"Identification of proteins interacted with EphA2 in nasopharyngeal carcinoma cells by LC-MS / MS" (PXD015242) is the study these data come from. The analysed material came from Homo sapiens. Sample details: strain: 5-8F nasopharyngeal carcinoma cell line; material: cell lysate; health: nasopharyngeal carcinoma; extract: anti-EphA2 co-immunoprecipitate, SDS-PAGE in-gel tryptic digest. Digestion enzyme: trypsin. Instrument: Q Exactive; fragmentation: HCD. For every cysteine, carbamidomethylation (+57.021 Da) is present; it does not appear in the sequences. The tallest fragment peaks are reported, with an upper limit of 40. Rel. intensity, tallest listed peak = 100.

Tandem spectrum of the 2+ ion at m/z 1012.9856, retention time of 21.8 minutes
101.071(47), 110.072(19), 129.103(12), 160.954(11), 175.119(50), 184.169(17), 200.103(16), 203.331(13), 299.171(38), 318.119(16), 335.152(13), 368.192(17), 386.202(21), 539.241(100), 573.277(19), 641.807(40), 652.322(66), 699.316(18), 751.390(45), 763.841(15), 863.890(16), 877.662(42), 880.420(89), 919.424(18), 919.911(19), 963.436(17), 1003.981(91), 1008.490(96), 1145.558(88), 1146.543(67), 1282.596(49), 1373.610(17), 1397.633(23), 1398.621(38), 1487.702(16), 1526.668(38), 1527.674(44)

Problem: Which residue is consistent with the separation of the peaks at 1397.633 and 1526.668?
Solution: Here the gap is 129.035, a match for glutamate (E) with its residue mass of 129.043.

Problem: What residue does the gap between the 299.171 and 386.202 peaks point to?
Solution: A difference of 87.031 is observed; it matches serine (S), residue mass 87.032.

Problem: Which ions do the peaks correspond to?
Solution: y1 (175.119), y2 (335.152), y4 (539.241), y5 (652.322), y6 (751.390), y8 (1008.490), y9 (1145.558), y10 (1282.596), y10++ (641.807), y11 (1397.633), y11++ (699.316), y12 (1526.668), y12++ (763.841), y14++ (863.890), y16++ (963.436), b3 (299.171), b4 (386.202), b8 (880.420), b10++ (573.277), y2-NH3 (318.119), y15-NH3++ (919.424), b4-H2O (368.192), precursor-H2O++ (1003.981), int(AQ) (200.103), Imm-Q (101.071), Imm-H (110.072), y12 isotope (1527.674)

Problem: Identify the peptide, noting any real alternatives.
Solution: VAQSIEDHHQEVIGFCR
Est. probability: 99%

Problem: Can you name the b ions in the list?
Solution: b3, b4, b8 and b10.